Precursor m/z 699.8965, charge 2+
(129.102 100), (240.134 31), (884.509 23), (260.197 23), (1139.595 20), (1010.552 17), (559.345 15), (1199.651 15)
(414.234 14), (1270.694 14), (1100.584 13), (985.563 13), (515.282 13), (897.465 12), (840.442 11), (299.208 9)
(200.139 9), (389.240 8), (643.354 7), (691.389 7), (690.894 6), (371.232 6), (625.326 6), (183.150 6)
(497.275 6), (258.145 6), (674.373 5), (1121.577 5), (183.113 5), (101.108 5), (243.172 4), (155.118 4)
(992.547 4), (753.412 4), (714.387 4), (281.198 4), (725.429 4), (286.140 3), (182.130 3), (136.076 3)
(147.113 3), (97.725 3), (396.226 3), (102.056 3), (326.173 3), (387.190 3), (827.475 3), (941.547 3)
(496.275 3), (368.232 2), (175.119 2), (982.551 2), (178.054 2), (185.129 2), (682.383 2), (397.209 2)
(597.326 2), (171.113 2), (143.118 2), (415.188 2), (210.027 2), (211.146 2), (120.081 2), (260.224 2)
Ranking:
1. KAVDTPIDGIEKL [firm, 99%]
PTMs: none; Chemical formula: C62H107N15O21; Calculated monoisotopic mass: 1397.7766 Da; Precursor neutral mass: 1397.778 Da; Order taken from the database: P6-I7, K12-L13
Fragment assignments: 101.108 (a1) | 102.056 (imm. E) | 143.118 (int. AV-CO) | 171.113 (int. AV) | 182.130 (b2-H2O) | 183.113 (b2-NH3) | 183.150 (int. PI-CO) | 200.139 (b2) | 211.146 (int. PI) | 240.134 (int. EK-H2O) | 243.172 (y2-NH3) | 258.145 (int. EK) | 260.197 (y2) | 281.198 (b3-H2O) | 286.140 (int. AVD) | 299.208 (b3) | 326.173 (int. PID) | 371.232 (y3-H2O) | 387.190 (int. AVDT) | 389.240 (y3) | 396.226 (b4-H2O) | 397.209 (b4-NH3) | 414.234 (b4) | 496.275 (int. PIDGI) | 497.275 (b5-H2O) | 515.282 (b5) | 559.345 (y5) | 674.373 (y6) | 690.894 (precursor-H2O++) | 691.389 (precursor-NH3++) | 840.442 (b8) | 884.509 (y8) | 897.465 (b9) | 982.551 (a10) | 985.563 (y9) | 992.547 (b10-H2O) | 1010.552 (b10) | 1100.584 (y10) | 1121.577 (b11-H2O) | 1139.595 (b11) | 1199.651 (y11) | 1270.694 (y12)

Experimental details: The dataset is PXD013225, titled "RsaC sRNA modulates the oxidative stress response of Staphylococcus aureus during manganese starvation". The sample material stems from Staphylococcus aureus. The sample: material: cytoplasmic proteins; method: label-free nanoLC-MS/MS. Digested with trypsin.